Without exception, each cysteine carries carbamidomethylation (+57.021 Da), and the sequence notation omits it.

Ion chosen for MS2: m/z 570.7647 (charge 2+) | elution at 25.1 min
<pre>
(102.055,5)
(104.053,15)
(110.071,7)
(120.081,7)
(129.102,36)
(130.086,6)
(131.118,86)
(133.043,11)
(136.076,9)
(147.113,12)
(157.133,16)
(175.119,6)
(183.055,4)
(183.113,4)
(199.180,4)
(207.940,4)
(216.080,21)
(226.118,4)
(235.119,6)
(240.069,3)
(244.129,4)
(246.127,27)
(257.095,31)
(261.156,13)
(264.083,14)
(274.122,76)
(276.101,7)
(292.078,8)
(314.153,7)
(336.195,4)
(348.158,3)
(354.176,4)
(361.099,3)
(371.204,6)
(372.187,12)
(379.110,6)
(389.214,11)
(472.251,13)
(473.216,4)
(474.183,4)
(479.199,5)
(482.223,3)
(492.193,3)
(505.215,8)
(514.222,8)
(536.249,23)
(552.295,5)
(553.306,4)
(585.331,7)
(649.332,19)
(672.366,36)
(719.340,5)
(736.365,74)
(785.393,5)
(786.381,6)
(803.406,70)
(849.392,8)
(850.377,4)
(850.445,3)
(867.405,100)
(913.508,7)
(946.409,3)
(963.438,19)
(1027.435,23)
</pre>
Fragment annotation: [(147.113, "y1"), (261.156, "y2"), (389.214, "y3"), (536.249, "y4"), (649.332, "y5"), (736.365, "y6"), (867.405, "y7"), (1027.435, "y8"), (514.222, "y8^2"), (274.122, "b2"), (492.193, "b4"), (129.102, "y1-H2O"), (130.086, "y1-NH3"), (244.129, "y2-NH3"), (371.204, "y3-H2O"), (372.187, "y3-NH3"), (472.251, "y4-CH4SO"), (585.331, "y5-CH4SO"), (672.366, "y6-CH4SO"), (719.340, "y6-NH3"), (803.406, "y7-CH4SO"), (849.392, "y7-H2O"), (850.377, "y7-NH3"), (963.438, "y8-CH4SO"), (482.223, "y8-CH4SO^2"), (505.215, "y8-H2O^2"), (474.183, "b4-H2O"), (246.127, "a2"), (264.083, "int. CM-CO"), (276.101, "int. M[+15.9949]Q"), (292.078, "int. CM"), (348.158, "int. SLM[+15.9949]"), (361.099, "int. CMS-H2O"), (379.110, "int. CMS"), (479.199, "int. MSLM[+15.9949]"), (104.053, "immonium M"), (133.043, "immonium C(cam)")]
Best candidate: LCMSLM[+15.9949]QNK
Conf.: 99%
Elemental formula: C45H81N13O15S3; Calculated monoisotopic mass: 1139.5137 Da; Cleavages seen: 8 of 8; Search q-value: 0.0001; From protein: 26S proteasome non-ATPase regulatory subunit 1 (PSMD1, Q99460); Taxon: Homo sapiens

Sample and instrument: The sample was taken from Homo sapiens. Conditions of this sample: material: right atrium biopsy; clinical group: mitral valve regurgitation; fraction: 7. Digestion was done with trypsin. Instrument: Q Exactive; fragmentation: HCD.